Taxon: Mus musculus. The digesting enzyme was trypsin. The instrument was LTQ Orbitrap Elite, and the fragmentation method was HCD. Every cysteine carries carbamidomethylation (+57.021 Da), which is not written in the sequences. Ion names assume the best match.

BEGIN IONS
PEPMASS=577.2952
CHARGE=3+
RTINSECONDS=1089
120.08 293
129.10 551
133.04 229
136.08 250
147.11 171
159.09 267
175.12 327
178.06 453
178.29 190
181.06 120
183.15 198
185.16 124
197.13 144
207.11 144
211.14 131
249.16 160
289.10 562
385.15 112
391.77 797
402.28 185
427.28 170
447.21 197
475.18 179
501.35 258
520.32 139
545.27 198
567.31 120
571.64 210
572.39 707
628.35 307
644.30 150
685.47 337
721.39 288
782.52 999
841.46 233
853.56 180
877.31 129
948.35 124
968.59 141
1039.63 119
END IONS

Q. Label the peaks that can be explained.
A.
* 133.04 = a1
* 159.09 = W immonium
* 175.12 = y1
* 183.15 = int PL-CO
* 211.14 = int PL
* 289.10 = b2
* 391.77 = y7 2+
* 402.28 = y3
* 427.28 = y8 2+
* 475.18 = b3
* 501.35 = y4
* 520.32 = y10 2+
* 572.39 = y5
* 628.35 = y12 2+
* 685.47 = y6
* 721.39 = y13 2+
* 782.52 = y7
* 853.56 = y8
* 877.31 = b7
* 948.35 = b8
* 968.59 = y9
* 1039.63 = y10

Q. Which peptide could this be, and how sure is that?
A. CQWSEADAPLAVVKR
Confidence in the match: very strong

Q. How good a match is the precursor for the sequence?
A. The deviation from the calculated m/z of 577.2945 is +1.2 ppm.

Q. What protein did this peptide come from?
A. Scaffold attachment factor B1 (Safb, D3YXK2), residues 303 to 317 (other genes whose proteins hold it: 2).

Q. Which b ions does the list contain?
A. b2, b3, b7 and b8.

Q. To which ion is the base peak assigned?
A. At m/z 782.52 the ion is y7, which denotes the last 7 residues (PLAVVKR), charge 1+.